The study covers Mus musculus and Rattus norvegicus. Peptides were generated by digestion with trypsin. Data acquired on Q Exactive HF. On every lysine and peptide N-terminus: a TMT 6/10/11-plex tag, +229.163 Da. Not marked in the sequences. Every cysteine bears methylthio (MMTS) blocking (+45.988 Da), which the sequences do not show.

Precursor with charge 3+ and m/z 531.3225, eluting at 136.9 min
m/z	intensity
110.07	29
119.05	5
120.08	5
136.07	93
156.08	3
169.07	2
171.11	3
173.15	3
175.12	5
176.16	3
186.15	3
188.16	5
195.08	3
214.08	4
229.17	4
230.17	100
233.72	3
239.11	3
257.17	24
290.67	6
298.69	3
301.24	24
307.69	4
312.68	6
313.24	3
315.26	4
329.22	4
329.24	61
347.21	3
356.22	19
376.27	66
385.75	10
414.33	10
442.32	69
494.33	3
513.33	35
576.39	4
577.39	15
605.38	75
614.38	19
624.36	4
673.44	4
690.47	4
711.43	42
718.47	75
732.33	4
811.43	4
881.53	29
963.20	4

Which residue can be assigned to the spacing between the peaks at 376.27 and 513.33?
The residue matching the gap of 137.06 is histidine (H), residue mass 137.06.

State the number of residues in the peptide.
Residue count: 9.

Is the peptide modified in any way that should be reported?
No, nothing to report.

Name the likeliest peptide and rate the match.
VLYLYPTHK
Chance of being right: 0.99
Could also be: nothing close

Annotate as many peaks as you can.
| m/z | ion |
|---|---|
| 230.17 | tag ion |
| 136.07 | immonium Y |
| 605.38 | b3 |
| 718.47 | b4 |
| 442.32 | b2 |
| 376.27 | y1 |
| 329.24 | b1 |
| 711.43 | y4 |
| 513.33 | y2 |
| 881.53 | b5 |
| 110.07 | immonium H |
| 301.24 | a1 |
| 257.17 | y2 2+ |
| 356.22 | y4 2+ |
| 614.38 | y3 |
| 577.39 | a3 |
| 414.33 | a2 |
| 307.69 | y3 2+ |
| 690.47 | a4 |
| 298.69 | y3-H2O 2+ |
| 239.11 | TH internal |
| 347.21 | y4-H2O 2+ |

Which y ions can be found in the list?
y1, y2, y3 and y4.

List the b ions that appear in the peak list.
b1, b2, b3, b4 and b5.

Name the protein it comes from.
Zinc finger CCCH-type with G patch domain-containing protein (Zgpat, Q8VDM1, Mus musculus), residues 166 to 174 (not unique: other genes encoding it, 1).

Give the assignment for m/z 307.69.
The signal at m/z 307.69 is annotated y3 2+: the last 3 residues (THK), charge 2+.